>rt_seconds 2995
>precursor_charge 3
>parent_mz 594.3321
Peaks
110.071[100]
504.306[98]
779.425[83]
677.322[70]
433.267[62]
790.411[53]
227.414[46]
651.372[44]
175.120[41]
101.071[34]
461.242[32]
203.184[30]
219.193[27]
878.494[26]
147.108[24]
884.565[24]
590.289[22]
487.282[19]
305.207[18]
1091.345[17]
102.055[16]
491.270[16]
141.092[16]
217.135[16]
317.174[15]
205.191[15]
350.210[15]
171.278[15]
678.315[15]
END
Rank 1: [+304.2054]-QAFQVILSETANR (99%)
Chemical formula: C71[13C]7H129N22[15N]O24
Mass error: -2.3 ppm
Bonds covered: 10 of 12
Measured neutral mass: 1779.974 Da
Residues the ladder does not order: T10-N12
Assigned peaks: 504.306: b2, 779.425: b4, 677.322: y6, 433.267: b1, 790.411: y7, 651.372: b3, 175.120: y1, 101.071: Q immonium, 461.242: y4, 878.494: b5, 590.289: y5, 487.282: b2-NH3, 102.055: E immonium

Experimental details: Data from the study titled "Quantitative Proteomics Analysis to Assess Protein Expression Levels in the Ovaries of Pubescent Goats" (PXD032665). The sample was prepared from Capra hircus. enzyme=trypsin. Spectrometer: Q Exactive HF.